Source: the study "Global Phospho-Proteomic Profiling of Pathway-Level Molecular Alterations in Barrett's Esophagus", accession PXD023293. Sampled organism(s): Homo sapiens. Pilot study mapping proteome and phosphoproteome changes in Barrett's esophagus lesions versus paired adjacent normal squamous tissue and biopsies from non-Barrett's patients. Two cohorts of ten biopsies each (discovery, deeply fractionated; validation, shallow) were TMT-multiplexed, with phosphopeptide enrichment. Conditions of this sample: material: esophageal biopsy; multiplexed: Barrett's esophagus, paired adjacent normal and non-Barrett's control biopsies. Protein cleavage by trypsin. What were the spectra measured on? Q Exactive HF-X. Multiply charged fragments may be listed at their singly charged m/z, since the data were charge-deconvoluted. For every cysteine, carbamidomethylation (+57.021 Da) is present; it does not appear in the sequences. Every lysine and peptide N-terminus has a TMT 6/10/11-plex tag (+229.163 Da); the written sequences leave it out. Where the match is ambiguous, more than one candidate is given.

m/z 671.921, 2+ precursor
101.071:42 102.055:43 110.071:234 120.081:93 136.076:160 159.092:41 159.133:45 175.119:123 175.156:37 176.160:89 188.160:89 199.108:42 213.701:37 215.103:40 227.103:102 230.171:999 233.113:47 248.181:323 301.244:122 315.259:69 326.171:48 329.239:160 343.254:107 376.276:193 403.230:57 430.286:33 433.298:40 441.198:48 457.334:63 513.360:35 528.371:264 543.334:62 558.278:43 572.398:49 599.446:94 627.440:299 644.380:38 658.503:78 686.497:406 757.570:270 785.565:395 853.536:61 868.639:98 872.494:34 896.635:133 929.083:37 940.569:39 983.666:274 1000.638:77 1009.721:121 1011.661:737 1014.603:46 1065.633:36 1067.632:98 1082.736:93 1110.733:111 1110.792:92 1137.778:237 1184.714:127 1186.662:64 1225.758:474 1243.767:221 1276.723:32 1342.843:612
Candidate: VKVPEVDV [0.95]
Formula: C56[13C]8H109N11[15N]2O17
Calculated mass: 1341.8273 Da
Share of listed intensity explained: 54%
Bonds covered: 6 of 7
Protein's organism: Homo sapiens
Measured neutral mass: 1341.827 Da
Peptide ends: one end was not made by the enzyme
Stretches of unproven order: P4-E5
Matched peaks: 233.11 [y2]; 558.28 [y5]; 1014.60 [y7]; 329.24 [b1]; 686.50 [b2]; 785.57 [b3]; 1011.66 [b5]; 1110.73 [b6]; 1225.76 [b7]; 215.10 [y2-H2O]; 433.30 [b4-NH3++]; 301.24 [a1]; 658.50 [a2]; 757.57 [a3]; 983.67 [a5]; 1082.74 [a6]; 1342.84 [precursor]; 326.17 [int. VPE]; 441.20 [int. PEVD]; 102.06 [immonium E]; 230.17 [intact tag]